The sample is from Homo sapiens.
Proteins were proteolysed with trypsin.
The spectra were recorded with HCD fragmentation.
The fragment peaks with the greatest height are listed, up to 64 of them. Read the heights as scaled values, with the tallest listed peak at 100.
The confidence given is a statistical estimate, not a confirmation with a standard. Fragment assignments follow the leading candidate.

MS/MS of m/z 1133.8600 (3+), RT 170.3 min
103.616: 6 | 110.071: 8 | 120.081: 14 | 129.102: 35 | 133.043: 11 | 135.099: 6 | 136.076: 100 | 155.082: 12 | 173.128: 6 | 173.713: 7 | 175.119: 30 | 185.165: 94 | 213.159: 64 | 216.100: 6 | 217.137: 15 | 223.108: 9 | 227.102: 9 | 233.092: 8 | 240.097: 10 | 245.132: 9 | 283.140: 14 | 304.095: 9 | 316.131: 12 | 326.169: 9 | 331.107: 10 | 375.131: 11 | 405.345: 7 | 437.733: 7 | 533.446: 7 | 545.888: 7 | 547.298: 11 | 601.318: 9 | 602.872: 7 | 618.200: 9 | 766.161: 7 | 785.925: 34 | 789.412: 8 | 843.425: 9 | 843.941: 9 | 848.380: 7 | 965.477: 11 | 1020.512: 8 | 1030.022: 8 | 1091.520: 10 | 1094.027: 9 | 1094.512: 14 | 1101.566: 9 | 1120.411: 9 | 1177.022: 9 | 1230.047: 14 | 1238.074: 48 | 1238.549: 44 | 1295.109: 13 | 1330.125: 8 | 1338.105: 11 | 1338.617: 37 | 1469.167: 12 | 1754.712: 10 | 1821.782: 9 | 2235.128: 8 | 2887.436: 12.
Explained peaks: [(175.12, "y1"), (547.30, "y5"), (789.41, "y7"), (1101.57, "y10"), (785.93, "y14++"), (843.43, "y15++"), (965.48, "y17++"), (1094.51, "y19++"), (1238.55, "y21++"), (1295.11, "y22++"), (1338.62, "y23++"), (1469.17, "y25++"), (213.16, "b2"), (1230.05, "y21-NH3++"), (1330.13, "y23-NH3++"), (1177.02, "b20-NH3++"), (185.17, "a2"), (155.08, "internal-PG"), (120.08, "imm F"), (133.04, "imm C(cam)"), (136.08, "imm Y")]
Peptide matches:
- LVYSTC[Carbamidomethyl]SLC[Carbamidomethyl]QEEN[Deamidated]EDVVRDALQQNPGAFR (prob. 0.85)
PTMs: carbamidomethylation on C6, carbamidomethylation on C9 and deamidation on N13
Precursor error: +2.2 ppm
Share of listed intensity explained: 57%
Backbone bonds with an ion: 13 of 28
Source protein: 28S rRNA (cytosine-C(5))-methyltransferase (NSUN5, Q96P11)
Organism: Homo sapiens
Order taken from the database: L1-V2, Y3-S4, T5-C6, C9-Q10, N13-E14, V16-D19, A20-Q22, Q23-N24, P25-F28